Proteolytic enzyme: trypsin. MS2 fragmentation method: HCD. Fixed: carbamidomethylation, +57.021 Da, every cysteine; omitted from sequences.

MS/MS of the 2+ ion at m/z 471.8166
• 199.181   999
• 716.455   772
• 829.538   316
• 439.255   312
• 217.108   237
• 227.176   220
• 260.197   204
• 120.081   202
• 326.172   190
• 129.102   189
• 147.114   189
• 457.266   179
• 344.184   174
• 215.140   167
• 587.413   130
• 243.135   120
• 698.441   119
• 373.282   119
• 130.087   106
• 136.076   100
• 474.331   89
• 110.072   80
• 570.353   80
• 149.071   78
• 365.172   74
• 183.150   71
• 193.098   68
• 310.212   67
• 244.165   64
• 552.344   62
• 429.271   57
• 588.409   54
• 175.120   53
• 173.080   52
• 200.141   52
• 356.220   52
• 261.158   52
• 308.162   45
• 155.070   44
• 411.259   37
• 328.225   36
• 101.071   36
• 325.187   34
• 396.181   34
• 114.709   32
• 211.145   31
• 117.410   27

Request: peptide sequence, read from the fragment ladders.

The precursor at m/z 471.8166 with charge 2+ has a neutral mass of 941.619 Da.

The y ions, taken from the C-terminus, build up from water plus a proton (19.018):
y1 147.114: +128.096 = K
y2 260.197: +113.083 = L/I
y3 373.282: +113.085 = L/I
y4 474.331: +101.049 = T
y5 587.413: +113.082 = L/I
y6 716.455: +129.042 = E
y7 829.538: +113.083 = L/I
Remainder from the last y ion to MH+: 113.09 = L/I

Stepping through the b ions from the N-terminus, beginning from a proton (1.007):
b2 227.176: +226.169 = a mass that would fit L/I + L/I
b3 356.220: +129.044 = E
b5 570.353: +214.133 = a gap (could be L/I + T, in either order)
From: last b ion; to: whole peptide (MH+ - H2O); difference: 354.26 = an open gap

The matched sequence, IIELTLIK, has a theoretical mass of 941.616 Da. Caveat: nothing in these steps tells L from I.

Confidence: 99%
Ion assignments:
147.114  y1
260.197  y2
373.282  y3
474.331  y4
587.413  y5
716.455  y6
829.538  y7
227.176  b2
356.220  b3
570.353  b5
129.102  y1-H2O
130.087  y1-NH3
698.441  y6-H2O
552.344  b5-H2O
199.181  a2
328.225  a3
215.140  internal LT
243.135  internal IE
326.172  internal ELT-H2O
344.184  internal ELT
457.266  internal IELT